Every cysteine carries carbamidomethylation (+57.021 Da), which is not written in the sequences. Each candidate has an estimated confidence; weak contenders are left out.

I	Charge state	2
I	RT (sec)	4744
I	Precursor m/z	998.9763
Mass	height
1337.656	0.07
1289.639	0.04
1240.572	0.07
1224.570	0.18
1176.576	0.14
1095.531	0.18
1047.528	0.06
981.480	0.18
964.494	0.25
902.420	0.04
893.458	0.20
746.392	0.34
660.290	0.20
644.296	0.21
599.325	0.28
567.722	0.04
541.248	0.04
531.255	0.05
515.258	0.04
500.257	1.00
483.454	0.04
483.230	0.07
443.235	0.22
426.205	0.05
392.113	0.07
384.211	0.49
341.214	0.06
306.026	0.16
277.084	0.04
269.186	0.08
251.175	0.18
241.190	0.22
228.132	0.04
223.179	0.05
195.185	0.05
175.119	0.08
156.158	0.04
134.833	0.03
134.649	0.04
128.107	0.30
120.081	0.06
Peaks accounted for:
500.257,y5
384.211,b3
746.392,y7
128.107,a1
599.325,y6
964.494,y9
443.235,y4
241.190,a2
660.290,b5
893.458,y8
1095.531,y10
251.175,b2-18
1224.570,y11
175.119,y1
269.186,b2
392.113,int DM(+15.99)E
1337.656,y12
483.230,y5-17
120.081,imm. F
426.205,y4-17
531.255,b4
277.084,int M(+15.99)E
902.420,b7
Possible identities:
* (+42.01)-LLDM(+15.99)ELEMAFFVGPGNR	0.90
Modified residues: acetylation on the N-terminus and oxidation on M4
Chemical formula: C89H137N21O27S2
Monoisotopic mass: 1995.9434 Da
Mass error: -2.7 ppm
Matched intensity: 78%
Protein match: Fumarylacetoacetase (FAH, P16930)
Protein's organism: Homo sapiens
Stretches of unproven order: L1-L2, P14-N16

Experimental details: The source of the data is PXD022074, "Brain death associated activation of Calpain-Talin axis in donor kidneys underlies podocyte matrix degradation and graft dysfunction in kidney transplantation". Taxonomy: Homo sapiens. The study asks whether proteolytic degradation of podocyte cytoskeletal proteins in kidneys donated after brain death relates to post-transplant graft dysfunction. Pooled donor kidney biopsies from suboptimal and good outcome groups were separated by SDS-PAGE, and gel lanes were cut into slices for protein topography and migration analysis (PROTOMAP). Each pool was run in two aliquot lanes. Sample conditions: run type: fraction series; material: kidney cortex biopsy, pooled; fraction: gel slice 15. Protein cleavage by trypsin. The experiment used Q Exactive HF as its mass spectrometer.